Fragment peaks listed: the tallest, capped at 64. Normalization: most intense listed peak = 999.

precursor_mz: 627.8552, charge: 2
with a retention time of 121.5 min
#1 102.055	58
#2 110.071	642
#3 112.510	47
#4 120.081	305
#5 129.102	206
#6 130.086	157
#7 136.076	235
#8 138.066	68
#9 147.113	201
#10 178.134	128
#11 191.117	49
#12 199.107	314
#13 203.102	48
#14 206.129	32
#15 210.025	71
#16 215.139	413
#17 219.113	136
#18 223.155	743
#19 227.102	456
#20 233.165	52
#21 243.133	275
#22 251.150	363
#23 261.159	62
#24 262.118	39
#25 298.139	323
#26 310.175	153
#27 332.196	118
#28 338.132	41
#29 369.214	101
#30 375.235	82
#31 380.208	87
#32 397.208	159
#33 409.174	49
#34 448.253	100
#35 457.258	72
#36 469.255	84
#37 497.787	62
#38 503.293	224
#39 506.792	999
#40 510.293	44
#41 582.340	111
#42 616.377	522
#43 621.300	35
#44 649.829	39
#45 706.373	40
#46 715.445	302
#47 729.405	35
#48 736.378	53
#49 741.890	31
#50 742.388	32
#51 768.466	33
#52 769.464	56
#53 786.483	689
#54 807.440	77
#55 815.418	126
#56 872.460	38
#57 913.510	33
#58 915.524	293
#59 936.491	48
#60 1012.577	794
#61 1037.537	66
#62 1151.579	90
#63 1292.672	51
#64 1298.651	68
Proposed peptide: IEPEAVLQTRV
Confidence in the match: near certain
Formula: C55H95N15O18
Theoretical neutral mass: 1253.6980 Da
Intensity explained: 53%
Backbone bonds with an ion: 7 of 10
Protein: Band 4.1-like protein 1 (EPB41L1, Q9H4G0)
Protein positions: 711-721
Neutral mass: 1253.696 Da
Termini: one end was not made by the enzyme
Order not fixed by the main ion series: I1-E2, T9-V11
Ions assigned:
102.055: imm(E)
199.107: internal-EP-CO
215.139: a2
227.102: internal-EP
243.133: b2
298.139: internal-PEA
375.235: y3
397.208: internal-PEAV
497.787: y9-H2O(2+)
503.293: y4
506.792: y9(2+)
510.293: internal-PEAVL
616.377: y5
715.445: y6
768.466: y7-H2O
786.483: y7
915.524: y8
1012.577: y9

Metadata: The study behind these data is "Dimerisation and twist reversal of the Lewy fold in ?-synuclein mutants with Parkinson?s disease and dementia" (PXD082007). The sample under study is from Homo sapiens. Conditions of this sample: material: brain; extract: sarkosyl-insoluble fraction; method: label-free LC-MS/MS, Q Exactive Plus. Protease used: trypsin. For these spectra the fragmentation method was HCD.